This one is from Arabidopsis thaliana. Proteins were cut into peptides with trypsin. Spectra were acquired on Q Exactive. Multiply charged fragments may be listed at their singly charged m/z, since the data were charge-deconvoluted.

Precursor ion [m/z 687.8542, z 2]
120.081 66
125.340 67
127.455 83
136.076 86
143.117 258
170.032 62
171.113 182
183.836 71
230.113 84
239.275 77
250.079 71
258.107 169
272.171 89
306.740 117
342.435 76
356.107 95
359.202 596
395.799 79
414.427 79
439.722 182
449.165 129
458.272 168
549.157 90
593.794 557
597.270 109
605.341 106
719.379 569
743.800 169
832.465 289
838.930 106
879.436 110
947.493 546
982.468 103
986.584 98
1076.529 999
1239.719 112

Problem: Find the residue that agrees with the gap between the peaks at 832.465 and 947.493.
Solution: A gap of 115.028 fits aspartate (D), residue mass 115.027.

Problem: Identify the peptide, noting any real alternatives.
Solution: GLQEDLNFVSPR
P(correct): 0.99

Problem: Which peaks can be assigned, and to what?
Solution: 120.08 immonium F | 143.12 a2 | 171.11 b2 | 230.11 internal QE-CO | 258.11 internal QE | 272.17 y2 | 359.20 y3 | 458.27 y4 | 593.79 y10-H2O²⁺ | 605.34 y5 | 719.38 y6 | 832.47 y7 | 947.49 y8 | 1076.53 y9

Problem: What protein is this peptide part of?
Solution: Protein NAP1 (NAP1, Q5S2C4), residues 255 to 266; it is shared, with other genes numbering 3.